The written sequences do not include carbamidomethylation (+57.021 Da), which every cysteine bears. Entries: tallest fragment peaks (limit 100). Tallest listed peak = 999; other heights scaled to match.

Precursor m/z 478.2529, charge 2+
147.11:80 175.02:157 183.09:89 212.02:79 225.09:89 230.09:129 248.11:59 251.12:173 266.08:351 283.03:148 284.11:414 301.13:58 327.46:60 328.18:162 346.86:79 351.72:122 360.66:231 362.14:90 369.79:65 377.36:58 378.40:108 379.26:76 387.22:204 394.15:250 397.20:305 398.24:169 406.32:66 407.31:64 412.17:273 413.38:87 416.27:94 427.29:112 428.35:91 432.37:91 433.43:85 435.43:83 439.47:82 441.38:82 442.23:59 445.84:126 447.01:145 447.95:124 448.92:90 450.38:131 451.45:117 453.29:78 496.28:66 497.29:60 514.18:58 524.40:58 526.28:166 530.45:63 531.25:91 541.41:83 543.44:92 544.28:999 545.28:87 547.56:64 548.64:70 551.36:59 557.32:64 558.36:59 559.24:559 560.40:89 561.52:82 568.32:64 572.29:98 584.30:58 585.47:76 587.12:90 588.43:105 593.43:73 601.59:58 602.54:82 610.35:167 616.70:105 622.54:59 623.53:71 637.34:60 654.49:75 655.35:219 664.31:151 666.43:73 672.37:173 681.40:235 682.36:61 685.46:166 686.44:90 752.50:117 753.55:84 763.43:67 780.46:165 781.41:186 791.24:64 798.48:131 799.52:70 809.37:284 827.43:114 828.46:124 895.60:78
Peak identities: 147.11 y1, 183.09 b2, 266.08 b3-H2O or y2-H2O, 284.11 y2 or b3, 387.22 y6(2+), 394.15 b4-H2O, 397.20 y3, 412.17 b4, 544.28 y4, 545.28 y4 13C, 559.24 b5, 560.40 b5 13C, 655.35 y5-NH3 or b6-NH3, 672.37 y5 or b6, 809.37 b7, 827.43 y7-NH3
Sequence: [Gln->pyro-Glu]-QATQFLHK
Certainty: 0.99
Share of listed intensity explained: 36%
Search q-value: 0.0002

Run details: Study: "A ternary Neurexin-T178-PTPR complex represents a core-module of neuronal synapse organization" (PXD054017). The study's record names Mus musculus and Rattus norvegicus. Proteolysis: trypsin. Ion dissociation was performed by CID. Expect fragment mass errors of up to 0.5 m/z.